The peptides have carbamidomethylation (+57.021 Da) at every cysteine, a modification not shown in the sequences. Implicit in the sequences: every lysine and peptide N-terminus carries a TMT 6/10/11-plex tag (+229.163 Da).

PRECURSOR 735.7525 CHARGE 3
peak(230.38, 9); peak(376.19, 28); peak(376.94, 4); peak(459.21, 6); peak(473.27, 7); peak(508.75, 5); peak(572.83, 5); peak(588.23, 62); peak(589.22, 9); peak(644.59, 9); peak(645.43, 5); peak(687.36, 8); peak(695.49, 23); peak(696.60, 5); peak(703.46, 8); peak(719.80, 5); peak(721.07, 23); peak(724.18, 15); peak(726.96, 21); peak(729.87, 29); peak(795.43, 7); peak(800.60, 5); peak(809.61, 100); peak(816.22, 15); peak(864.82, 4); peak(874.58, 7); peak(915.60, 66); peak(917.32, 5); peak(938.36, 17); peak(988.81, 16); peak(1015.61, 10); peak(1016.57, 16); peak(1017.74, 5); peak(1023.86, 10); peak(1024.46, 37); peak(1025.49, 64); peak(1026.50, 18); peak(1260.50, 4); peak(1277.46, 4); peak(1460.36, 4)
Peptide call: TGAEVETGSQAKPDK
P(correct): 99%
Lower-ranked matches: -
Modifications: only the fixed ones | Chemical formula: C86[13C]12H164N21[15N]3O32 | Calculated mass: 2204.2257 Da | Precursor mass error: +4.5 ppm | Explained intensity: 58% | Protein's organism: Mus musculus | Observed mass: 2204.236 Da
Labelled peaks: y11²⁺ or b12²⁺ at 809.61, b14²⁺ at 915.60, b4 or y3 at 588.23, parent-H2O³⁺ at 729.87, y1 at 376.19, y9²⁺ at 695.49, y14²⁺ at 938.36, y5 at 1016.57, b6 at 816.22, y8²⁺ at 644.59, b5 at 687.36, b3 at 459.21, y5²⁺ at 508.75, y6²⁺ at 572.83, y5 iso1 at 1017.74, b7 at 917.32, y12-H2O²⁺ at 864.82, b11 at 1260.50

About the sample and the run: Organisms in this study: Homo sapiens and Mus musculus. Conditions of this sample: material: hippocampus; tmt channels: Ubqln2 knockout and wild type littermates mixed; method: TMT10-plex SPS-MS3, Orbitrap Fusion; fraction: 1. The digest was prepared with trypsin. Ions fragmented via CID. MS2 resolution: low (0.5 m/z tolerance).